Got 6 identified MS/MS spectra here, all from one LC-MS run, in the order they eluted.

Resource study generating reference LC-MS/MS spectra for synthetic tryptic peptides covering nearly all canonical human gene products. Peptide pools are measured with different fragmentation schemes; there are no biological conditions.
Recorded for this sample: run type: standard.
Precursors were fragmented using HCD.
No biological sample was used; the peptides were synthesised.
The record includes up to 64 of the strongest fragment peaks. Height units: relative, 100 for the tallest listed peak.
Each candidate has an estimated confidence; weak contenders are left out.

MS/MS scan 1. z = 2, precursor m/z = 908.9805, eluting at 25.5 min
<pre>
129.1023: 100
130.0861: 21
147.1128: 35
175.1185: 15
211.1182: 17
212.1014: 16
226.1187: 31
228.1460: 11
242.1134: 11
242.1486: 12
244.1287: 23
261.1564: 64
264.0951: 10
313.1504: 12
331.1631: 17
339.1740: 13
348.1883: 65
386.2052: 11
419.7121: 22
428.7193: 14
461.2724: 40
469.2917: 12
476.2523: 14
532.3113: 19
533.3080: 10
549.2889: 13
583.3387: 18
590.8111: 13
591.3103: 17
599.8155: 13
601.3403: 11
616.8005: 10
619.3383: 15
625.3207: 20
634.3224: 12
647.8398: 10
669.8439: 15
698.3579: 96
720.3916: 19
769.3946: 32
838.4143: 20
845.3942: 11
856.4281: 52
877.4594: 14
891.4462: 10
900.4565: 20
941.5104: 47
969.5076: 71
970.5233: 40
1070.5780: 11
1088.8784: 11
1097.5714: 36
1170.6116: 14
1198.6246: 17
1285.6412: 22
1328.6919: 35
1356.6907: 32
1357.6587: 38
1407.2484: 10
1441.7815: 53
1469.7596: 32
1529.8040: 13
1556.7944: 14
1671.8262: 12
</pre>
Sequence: ARQLNDASIQTSALSNK
ID confidence: 99%
Annotation: 129.1023 (y1-H2O), 698.3579 (b6), 969.5076 (b9), 348.1883 (y3), 261.1564 (y2), 1441.7815 (a14), 856.4281 (b8), 461.2724 (y4), 1097.5714 (b10), 1328.6919 (a13), 147.1128 (y1), 1356.6907 (b13), 769.3946 (b7), 1469.7596 (b14), 244.1287 (y2-NH3), 419.7121 (b8-H2O 2+), 1285.6412 (b12), 130.0861 (y1-NH3), 900.4565 (p-NH3 2+), 838.4143 (b8-H2O), 532.3113 (y5), 720.3916 (y7), 583.3387 (b5), 1198.6246 (b11), 331.1631 (y3-NH3), 211.1182 (b2-NH3), 591.3103 (b11-NH3 2+), 619.3383 (y6), 669.8439 (b13-H2O 2+), 1556.7944 (b15), 428.7193 (b8 2+), 476.2523 (b9-H2O 2+), 339.1740 (b3-NH3), 590.8111 (b11-H2O 2+), 549.2889 (b10 2+), 599.8155 (b11 2+), 634.3224 (b12-H2O 2+), 469.2917 (b4), 242.1486 (QL internal), 228.1460 (b2), 386.2052 (ALSN internal), 601.3403 (y6-H2O)

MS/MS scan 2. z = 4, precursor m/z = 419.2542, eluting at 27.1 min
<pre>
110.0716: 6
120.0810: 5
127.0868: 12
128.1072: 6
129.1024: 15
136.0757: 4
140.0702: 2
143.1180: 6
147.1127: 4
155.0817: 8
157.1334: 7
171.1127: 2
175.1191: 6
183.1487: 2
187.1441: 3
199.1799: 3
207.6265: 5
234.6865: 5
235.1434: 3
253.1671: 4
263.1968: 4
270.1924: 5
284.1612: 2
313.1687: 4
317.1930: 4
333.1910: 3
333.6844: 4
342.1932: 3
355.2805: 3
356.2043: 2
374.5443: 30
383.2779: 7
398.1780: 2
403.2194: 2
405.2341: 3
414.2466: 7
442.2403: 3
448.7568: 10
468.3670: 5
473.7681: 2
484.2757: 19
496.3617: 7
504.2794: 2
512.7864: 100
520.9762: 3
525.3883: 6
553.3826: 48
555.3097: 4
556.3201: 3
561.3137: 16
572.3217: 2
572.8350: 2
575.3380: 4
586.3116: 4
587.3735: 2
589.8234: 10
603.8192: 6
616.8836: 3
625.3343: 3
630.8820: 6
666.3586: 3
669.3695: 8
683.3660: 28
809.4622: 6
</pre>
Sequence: LRLLGPGAARPASPAAR
ID confidence: 99%
Annotation: 512.7864 (y11 2+), 553.3826 (b5), 374.5443 (y12 3+), 484.2757 (y10 2+), 561.3137 (y12 2+), 127.0868 (b2-NH3 2+), 448.7568 (y9 2+), 589.8234 (y13 2+), 155.0817 (GP internal), 669.3695 (y7), 414.2466 (y4), 383.2779 (b3), 496.3617 (b4), 143.1180 (LG-CO internal), 175.1191 (y1), 525.3883 (a5), 630.8820 (b13 2+), 468.3670 (a4), 270.1924 (b2), 207.6265 (y4 2+), 317.1930 (y3), 253.1671 (b2-NH3), 520.9762 (y16 3+), 355.2805 (a3), 342.1932 (y11 3+), 171.1127 (LG internal), 356.2043 (GAAR internal)

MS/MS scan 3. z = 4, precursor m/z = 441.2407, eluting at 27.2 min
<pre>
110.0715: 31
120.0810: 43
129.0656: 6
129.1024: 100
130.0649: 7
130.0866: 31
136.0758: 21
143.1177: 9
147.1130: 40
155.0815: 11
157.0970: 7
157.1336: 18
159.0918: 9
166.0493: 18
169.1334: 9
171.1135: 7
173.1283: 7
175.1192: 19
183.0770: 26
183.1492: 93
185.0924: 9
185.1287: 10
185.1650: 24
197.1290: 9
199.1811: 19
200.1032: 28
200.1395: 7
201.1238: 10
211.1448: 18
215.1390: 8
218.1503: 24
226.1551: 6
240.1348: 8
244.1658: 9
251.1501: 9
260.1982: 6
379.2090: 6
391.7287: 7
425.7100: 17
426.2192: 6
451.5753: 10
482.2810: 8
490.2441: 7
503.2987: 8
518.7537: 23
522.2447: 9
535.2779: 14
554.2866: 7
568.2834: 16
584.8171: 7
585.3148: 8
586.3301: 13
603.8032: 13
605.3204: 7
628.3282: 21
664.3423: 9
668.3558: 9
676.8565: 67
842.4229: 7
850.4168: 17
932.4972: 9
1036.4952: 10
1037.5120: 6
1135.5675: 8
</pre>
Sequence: AQPIPSVHGRTDWVAK
ID confidence: 99%
Annotation: 129.1024 (y1-H2O), 676.8565 (y12 2+), 147.1130 (y1), 130.0866 (y1-NH3), 110.0715 (imm H), 200.1032 (b2), 183.0770 (b2-NH3), 218.1503 (y2), 628.3282 (y11 2+), 535.2779 (y9 2+), 451.5753 (y12 3+), 201.1238 (y2-NH3), 932.4972 (y8), 159.0918 (imm W), 503.2987 (y4), 585.3148 (y10 2+ isotope), 200.1395 (y2-H2O), 584.8171 (y10 2+)

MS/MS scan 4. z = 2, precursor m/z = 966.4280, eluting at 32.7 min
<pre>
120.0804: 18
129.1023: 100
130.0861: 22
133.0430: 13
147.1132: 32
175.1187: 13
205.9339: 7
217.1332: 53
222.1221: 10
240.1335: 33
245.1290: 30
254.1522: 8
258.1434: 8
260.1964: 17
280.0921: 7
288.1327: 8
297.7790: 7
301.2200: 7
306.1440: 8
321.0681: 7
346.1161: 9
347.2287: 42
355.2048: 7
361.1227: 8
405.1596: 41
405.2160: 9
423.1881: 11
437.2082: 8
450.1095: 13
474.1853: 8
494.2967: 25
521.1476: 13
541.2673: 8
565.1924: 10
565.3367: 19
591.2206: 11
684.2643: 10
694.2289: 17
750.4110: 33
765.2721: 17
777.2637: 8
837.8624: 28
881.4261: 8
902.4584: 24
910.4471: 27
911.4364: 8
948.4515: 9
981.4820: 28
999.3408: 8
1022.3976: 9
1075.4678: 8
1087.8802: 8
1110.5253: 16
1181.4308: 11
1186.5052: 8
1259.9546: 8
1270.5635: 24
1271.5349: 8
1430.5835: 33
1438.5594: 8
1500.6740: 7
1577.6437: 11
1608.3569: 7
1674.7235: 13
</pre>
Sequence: EKPFC(cam)C(cam)EAC(cam)GQAFSLK
ID confidence: 99%
Annotation: 129.1023 (y1-H2O), 217.1332 (PF-CO internal), 347.2287 (y3), 405.1596 (PFC(cam) internal), 240.1335 (b2-H2O), 1430.5835 (y12), 750.4110 (y7), 147.1132 (y1), 245.1290 (PF internal), 837.8624 (y14 2+), 981.4820 (y9), 910.4471 (y8), 494.2967 (y4), 1270.5635 (y11), 130.0861 (y1-NH3), 565.3367 (y5), 120.0804 (imm F), 765.2721 (PFC(cam)C(cam)EA internal), 694.2289 (PFC(cam)C(cam)E internal), 260.1964 (y2), 1110.5253 (y10), 133.0430 (imm C(cam)), 521.1476 (C(cam)C(cam)EA internal), 1674.7235 (y14), 450.1095 (C(cam)C(cam)E internal), 1577.6437 (y13), 565.1924 (PFC(cam)C(cam) internal), 684.2643 (b11 2+), 1022.3976 (b8), 346.1161 (C(cam)GQ internal), 288.1327 (AFS-H2O internal), 306.1440 (AFS internal), 1438.5594 (b12), 258.1434 (b2), 321.0681 (C(cam)C(cam) internal)

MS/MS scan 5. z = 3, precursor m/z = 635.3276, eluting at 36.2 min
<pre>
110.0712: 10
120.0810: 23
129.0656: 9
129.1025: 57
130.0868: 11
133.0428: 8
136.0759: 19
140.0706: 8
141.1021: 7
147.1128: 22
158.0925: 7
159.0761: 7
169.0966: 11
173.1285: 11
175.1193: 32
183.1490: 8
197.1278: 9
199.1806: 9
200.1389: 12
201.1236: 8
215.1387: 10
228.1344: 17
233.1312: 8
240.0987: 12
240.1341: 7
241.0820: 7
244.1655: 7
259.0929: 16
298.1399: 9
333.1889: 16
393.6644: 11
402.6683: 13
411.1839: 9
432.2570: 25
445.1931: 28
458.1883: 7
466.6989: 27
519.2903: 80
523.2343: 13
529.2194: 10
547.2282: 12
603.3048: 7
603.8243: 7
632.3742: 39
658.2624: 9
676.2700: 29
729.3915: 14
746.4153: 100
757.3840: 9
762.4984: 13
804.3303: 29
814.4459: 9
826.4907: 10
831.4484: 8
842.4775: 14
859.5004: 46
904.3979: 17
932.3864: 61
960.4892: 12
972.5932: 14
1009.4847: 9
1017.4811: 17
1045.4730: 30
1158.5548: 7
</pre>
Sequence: ERTC(cam)EQQLLNLSVSAR
ID confidence: 99%
Annotation: 746.4153 (y7), 519.2903 (y5), 932.3864 (b7), 859.5004 (y8), 632.3742 (y6), 175.1193 (y1), 1045.4730 (b8), 676.2700 (b5), 804.3303 (b6), 466.6989 (b7 2+), 432.2570 (y4), 1017.4811 (a8), 228.1344 (LN internal), 904.3979 (a7), 333.1889 (y3), 972.5932 (y9), 842.4775 (y8-NH3), 729.3915 (y7-NH3), 523.2343 (b8 2+), 402.6683 (b6 2+), 547.2282 (b4), 200.1389 (LN-CO internal), 173.1285 (LS-CO internal), 393.6644 (b6-H2O 2+), 529.2194 (b4-H2O), 658.2624 (b5-H2O), 201.1236 (LS internal), 133.0428 (imm C(cam)), 159.0761 (SA internal), 1158.5548 (b9), 158.0925 (y1-NH3), 458.1883 (b7-NH3 2+)

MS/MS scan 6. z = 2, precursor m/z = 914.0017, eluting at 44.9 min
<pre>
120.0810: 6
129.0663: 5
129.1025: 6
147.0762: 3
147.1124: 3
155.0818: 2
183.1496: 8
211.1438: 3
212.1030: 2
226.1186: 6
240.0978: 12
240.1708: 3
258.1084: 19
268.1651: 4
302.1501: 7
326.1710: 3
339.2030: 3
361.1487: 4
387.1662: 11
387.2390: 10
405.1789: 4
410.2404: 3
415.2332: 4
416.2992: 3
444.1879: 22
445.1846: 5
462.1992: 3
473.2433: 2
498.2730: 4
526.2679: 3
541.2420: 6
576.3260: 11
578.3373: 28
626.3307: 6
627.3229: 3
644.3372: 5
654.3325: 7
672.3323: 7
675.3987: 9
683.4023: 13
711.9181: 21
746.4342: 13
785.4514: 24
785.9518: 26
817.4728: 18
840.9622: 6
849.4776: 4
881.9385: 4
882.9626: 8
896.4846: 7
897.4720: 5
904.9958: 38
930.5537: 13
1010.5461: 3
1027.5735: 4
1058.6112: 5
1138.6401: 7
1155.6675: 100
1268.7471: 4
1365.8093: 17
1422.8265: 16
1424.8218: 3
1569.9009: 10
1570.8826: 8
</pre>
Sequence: EQFGPLPQLAAVC(cam)RLK
ID confidence: 99%
Annotation: 1155.6675 (y10), 904.9958 (p-H2O 2+), 578.3373 (y10 2+), 785.9518 (y14 2+ isotope), 785.4514 (y14 2+), 444.1879 (b4-H2O), 711.9181 (y13 2+), 258.1084 (b2), 817.4728 (y7), 1365.8093 (y12), 1422.8265 (y13), 746.4342 (y6), 930.5537 (y8), 683.4023 (y12 2+), 240.0978 (b2-H2O), 576.3260 (y4), 387.1662 (b3-H2O), 1569.9009 (y14), 675.3987 (y5), 183.1496 (PL-CO internal), 672.3323 (b6), 1138.6401 (y10-NH3), 302.1501 (FGP internal), 654.3325 (b6-H2O), 120.0810 (imm F), 226.1186 (PQ internal), 129.1025 (y1-H2O), 541.2420 (b5-H2O), 840.9622 (b15 2+), 1058.6112 (y9), 644.3372 (a6), 849.4776 (y15 2+), 415.2332 (FGPL internal), 1268.7471 (y11), 405.1789 (b3), 268.1651 (GPL internal), 462.1992 (b4), 416.2992 (y3), 147.1124 (y1), 339.2030 (LPQ internal), 1010.5461 (b9), 410.2404 (PQLA internal), 211.1438 (PL internal), 155.0818 (GP internal)